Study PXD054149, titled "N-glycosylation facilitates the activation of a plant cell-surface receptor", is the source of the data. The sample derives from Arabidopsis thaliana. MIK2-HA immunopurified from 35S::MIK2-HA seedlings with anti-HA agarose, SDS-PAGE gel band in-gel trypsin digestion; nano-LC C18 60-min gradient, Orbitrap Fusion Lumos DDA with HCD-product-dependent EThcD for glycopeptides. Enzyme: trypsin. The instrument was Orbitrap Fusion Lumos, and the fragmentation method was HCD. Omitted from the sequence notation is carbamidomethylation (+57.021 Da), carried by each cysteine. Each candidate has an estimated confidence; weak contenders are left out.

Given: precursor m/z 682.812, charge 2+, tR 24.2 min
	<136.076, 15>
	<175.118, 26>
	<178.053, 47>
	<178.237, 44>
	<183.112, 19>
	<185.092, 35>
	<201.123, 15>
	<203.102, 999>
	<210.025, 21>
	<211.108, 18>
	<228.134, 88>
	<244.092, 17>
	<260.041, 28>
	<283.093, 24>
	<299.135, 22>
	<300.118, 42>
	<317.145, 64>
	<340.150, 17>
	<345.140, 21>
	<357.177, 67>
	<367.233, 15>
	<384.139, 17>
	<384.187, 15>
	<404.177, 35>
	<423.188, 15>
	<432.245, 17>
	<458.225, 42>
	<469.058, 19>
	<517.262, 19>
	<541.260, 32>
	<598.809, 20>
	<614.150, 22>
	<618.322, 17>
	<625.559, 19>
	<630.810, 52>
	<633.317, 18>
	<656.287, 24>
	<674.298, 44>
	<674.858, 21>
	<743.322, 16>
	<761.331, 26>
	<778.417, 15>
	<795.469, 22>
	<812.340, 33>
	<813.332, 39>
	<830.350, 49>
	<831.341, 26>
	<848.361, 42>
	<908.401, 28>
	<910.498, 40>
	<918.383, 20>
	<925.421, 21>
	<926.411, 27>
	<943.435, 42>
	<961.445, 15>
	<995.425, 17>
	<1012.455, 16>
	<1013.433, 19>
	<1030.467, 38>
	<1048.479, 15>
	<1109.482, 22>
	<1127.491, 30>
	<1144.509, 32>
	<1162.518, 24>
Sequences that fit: {"LNETTDSSISNPS": "confident"}
Modifications: none; Elemental formula: C54H89N15O26; Calculated mass: 1363.6103 Da; Share of listed intensity explained: 70%; Cleavages seen: 9 of 12; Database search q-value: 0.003; Neutral mass: 1363.609 Da; Peptide ends: one end was not made by the enzyme
Identified fragments:
	<136.076, 15> <?>
	<175.118, 26> <?>
	<178.053, 47> <?>
	<178.237, 44> <?>
	<183.112, 19> <SI-H2O internal>
	<185.092, 35> <y2-H2O>
	<201.123, 15> <SI internal>
	<203.102, 999> <y2>
	<210.025, 21> <?>
	<211.108, 18> <b2-NH3>
	<228.134, 88> <b2>
	<244.092, 17> <NE internal>
	<260.041, 28> <?>
	<283.093, 24> <?>
	<299.135, 22> <y3-H2O>
	<300.118, 42> <y3-NH3>
	<317.145, 64> <y3>
	<340.150, 17> <b3-NH3>
	<345.140, 21> <NET internal>
	<357.177, 67> <b3>
	<367.233, 15> <?>
	<384.139, 17> <?>
	<384.187, 15> <?>
	<404.177, 35> <y4>
	<423.188, 15> <?>
	<432.245, 17> <?>
	<458.225, 42> <b4>
	<469.058, 19> <?>
	<517.262, 19> <y5>
	<541.260, 32> <b5-H2O>
	<598.809, 20> <?>
	<614.150, 22> <?>
	<618.322, 17> <?>
	<625.559, 19> <?>
	<630.810, 52> <?>
	<633.317, 18> <?>
	<656.287, 24> <b6-H2O>
	<674.298, 44> <b6>
	<674.858, 21> <?>
	<743.322, 16> <b7-H2O>
	<761.331, 26> <b7>
	<778.417, 15> <?>
	<795.469, 22> <?>
	<812.340, 33> <?>
	<813.332, 39> <?>
	<830.350, 49> <b8-H2O>
	<831.341, 26> <b8-NH3>
	<848.361, 42> <b8>
	<908.401, 28> <?>
	<910.498, 40> <?>
	<918.383, 20> <?>
	<925.421, 21> <?>
	<926.411, 27> <?>
	<943.435, 42> <b9-H2O>
	<961.445, 15> <b9>
	<995.425, 17> <?>
	<1012.455, 16> <?>
	<1013.433, 19> <?>
	<1030.467, 38> <b10-H2O>
	<1048.479, 15> <b10>
	<1109.482, 22> <?>
	<1127.491, 30> <?>
	<1144.509, 32> <b11-H2O>
	<1162.518, 24> <b11>